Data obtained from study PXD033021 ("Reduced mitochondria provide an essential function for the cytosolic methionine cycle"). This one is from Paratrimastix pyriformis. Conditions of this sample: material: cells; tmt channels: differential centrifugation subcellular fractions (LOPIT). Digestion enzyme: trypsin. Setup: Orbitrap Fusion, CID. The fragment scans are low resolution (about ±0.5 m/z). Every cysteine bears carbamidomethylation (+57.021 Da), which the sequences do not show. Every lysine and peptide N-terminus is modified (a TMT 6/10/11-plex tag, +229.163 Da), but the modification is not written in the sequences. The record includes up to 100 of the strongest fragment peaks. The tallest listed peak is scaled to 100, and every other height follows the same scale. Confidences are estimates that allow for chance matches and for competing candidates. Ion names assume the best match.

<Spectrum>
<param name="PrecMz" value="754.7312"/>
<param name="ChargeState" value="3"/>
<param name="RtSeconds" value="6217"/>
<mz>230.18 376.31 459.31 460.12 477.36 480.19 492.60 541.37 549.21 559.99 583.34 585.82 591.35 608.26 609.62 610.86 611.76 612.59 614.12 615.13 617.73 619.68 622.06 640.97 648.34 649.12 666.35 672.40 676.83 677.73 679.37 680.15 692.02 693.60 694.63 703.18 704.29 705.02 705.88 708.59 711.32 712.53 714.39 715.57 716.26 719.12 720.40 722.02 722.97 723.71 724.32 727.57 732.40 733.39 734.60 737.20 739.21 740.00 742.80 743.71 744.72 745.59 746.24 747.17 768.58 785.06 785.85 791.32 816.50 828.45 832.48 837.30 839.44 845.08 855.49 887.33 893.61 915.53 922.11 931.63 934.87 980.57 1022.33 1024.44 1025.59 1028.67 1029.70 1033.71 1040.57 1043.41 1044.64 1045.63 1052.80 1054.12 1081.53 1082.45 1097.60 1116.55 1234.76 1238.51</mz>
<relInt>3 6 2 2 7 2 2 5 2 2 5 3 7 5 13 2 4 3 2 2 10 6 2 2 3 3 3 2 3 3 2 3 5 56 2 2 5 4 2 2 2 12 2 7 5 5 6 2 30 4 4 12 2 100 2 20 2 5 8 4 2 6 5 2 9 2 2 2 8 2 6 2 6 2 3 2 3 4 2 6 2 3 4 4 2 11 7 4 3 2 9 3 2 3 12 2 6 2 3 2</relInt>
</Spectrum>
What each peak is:
ion	m/z
y(1) +K	376.31
y(4) +CMT	768.58
y(5) +A	839.44
y(8) +GGQ	1081.53
y(8)++	541.37
y(9)++ +H	609.62
y(10)++ +I	666.35
b(5)	832.48
b(6) +V	931.63
b(7) +I	1044.64
b(10)++ +HGG	648.34
b(11)++ +Q	712.53
b(14)++ +ACM	893.61
b(7) isotope	1045.63
y(8) isotope	1082.45
Call: QM[Oxidation]IVDVIHGGQACMTK
Estimated confidence: good, 95%
PTMs: oxidation on M2 | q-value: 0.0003 | Protein: 40S ribosomal protein S24 (PAPYR_10156, A0ABQ8UAR0) | Residues: 45-60 | Organism: Paratrimastix pyriformis | Measured neutral mass: 2261.172 Da | Order not fixed by the main ion series: Q1-D5, C13-M14